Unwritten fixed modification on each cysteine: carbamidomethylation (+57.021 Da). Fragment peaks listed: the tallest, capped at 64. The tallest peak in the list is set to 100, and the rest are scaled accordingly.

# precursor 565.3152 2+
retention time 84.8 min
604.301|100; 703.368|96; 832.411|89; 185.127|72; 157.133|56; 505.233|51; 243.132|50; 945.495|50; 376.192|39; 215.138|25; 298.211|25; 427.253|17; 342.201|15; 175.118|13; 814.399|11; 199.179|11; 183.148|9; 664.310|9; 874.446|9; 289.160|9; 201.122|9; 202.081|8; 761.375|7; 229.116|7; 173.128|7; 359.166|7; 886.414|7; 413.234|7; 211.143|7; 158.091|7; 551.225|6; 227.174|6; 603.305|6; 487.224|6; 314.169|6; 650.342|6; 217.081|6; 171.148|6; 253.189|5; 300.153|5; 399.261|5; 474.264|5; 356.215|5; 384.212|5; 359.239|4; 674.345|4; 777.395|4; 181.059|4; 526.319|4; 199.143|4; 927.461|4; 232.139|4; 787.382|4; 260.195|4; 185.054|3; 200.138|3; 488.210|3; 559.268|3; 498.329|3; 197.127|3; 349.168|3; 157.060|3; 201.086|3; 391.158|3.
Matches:
#1 ALLEVVESGGR, probability 99%
Molecular formula: C48H84N14O17 | Theoretical neutral mass: 1128.6139 Da | Error: +1.7 ppm | Matched intensity: 84% | Residues the ladder does not order: A1-L2
Fragment assignments: 175.118 -> y1+; 232.139 -> y2+; 289.160 -> y3+; 376.192 -> y4+; 505.233 -> y5+; 604.301 -> y6+; 703.368 -> y7+; 832.411 -> y8+; 945.495 -> y9+; 185.127 -> b2+; 298.211 -> b3+; 427.253 -> b4+; 526.319 -> b5+; 158.091 -> y1-NH3+; 359.166 -> y4-NH3+; 487.224 -> y5-H2O+; 488.210 -> y5-NH3+; 814.399 -> y8-H2O+; 157.133 -> a2+; 399.261 -> a4+; 498.329 -> a5+; 171.148 -> internal-VV-CO; 199.143 -> internal-VV; 199.179 -> internal-LL-CO; 201.122 -> internal-EV-CO; 202.081 -> internal-SGG; 215.138 -> internal-LE-CO; 217.081 -> internal-ES; 227.174 -> internal-LL; 229.116 -> internal-EV; 243.132 -> internal-LE; 342.201 -> internal-LEV; 356.215 -> internal-LLE

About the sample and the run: Digestion enzyme: trypsin. Acquisition was done on Q Exactive.